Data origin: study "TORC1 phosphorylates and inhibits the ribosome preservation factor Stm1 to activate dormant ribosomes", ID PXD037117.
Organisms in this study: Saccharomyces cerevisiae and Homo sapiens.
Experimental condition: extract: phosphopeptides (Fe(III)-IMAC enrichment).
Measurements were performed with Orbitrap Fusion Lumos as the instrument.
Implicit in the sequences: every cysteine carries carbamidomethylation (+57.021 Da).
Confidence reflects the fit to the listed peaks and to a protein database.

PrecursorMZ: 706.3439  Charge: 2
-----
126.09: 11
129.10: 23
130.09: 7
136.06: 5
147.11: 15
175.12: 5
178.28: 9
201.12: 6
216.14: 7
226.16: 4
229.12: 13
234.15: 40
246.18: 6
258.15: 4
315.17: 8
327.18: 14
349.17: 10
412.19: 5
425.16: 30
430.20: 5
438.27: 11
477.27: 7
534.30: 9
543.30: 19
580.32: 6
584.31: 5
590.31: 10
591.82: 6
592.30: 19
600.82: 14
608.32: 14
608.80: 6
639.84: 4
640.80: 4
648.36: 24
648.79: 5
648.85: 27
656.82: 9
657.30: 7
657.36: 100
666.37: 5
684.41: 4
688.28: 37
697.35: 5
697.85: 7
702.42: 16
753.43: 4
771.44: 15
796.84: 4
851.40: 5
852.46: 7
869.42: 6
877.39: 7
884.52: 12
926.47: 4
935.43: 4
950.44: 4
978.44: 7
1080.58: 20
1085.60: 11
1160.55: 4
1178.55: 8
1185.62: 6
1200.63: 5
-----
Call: IDSNIS[+79.9663]PKKDSK (prob. 99%)
Modified residues: phosphorylation on S6 | Molecular formula: C56H99N16O24P | Theoretical neutral mass: 1410.6756 Da | Error: -1.6 ppm | Order not shown by the fragments: I1-D2, S3-N4, P7-K8
Peak annotations: y1 at 147.11, y2 at 234.15, y3 at 349.17, y4 at 477.27, y6 at 702.42, y7 at 869.42, y10 2+ at 592.30, b2 at 229.12, b4 at 430.20, b8 at 935.43, b10 at 1178.55, y1-H2O at 129.10, y1-NH3 at 130.09, y2-H2O at 216.14, y6-H2O at 684.41, y7-H3PO4 at 771.44, y7-H2O at 851.40, y8-H3PO4 at 884.52, y10-H3PO4 at 1085.60, y10-H3PO4 2+ at 543.30, y11-H3PO4 at 1200.63, y11-H3PO4 2+ at 600.82, y11-H2O 2+ at 640.80, b4-H2O at 412.19, b10-H3PO4 at 1080.58, b10-H2O at 1160.55, b11-H3PO4 2+ at 584.31, a2 at 201.12, p-H3PO4 2+ at 657.36, p-H2O 2+ at 697.35, int(PK) at 226.16, int(SNI) at 315.17, p-H2O 2+ 13C at 697.85